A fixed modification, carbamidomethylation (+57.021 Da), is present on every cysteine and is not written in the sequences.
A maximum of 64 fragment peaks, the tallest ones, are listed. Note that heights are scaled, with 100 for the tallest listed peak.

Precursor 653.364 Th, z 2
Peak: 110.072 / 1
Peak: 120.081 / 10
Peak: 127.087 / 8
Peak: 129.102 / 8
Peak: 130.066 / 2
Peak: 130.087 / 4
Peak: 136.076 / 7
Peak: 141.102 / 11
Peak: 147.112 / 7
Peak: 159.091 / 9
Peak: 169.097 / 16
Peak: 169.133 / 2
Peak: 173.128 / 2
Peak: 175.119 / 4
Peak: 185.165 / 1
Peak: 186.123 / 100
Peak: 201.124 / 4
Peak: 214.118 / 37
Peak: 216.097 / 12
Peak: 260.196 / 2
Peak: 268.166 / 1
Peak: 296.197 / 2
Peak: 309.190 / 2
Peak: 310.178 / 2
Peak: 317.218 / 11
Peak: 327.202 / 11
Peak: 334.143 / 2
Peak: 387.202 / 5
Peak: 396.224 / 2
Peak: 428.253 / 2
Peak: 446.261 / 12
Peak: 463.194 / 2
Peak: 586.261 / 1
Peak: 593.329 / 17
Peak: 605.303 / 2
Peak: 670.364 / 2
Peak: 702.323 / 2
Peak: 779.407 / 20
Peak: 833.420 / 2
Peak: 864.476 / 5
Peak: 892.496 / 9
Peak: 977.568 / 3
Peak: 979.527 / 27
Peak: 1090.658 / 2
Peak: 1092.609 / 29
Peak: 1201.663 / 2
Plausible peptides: unidentified
Precursor neutral mass: 1304.713 Da

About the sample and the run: Digestion was done with trypsin. Instrument: Q Exactive.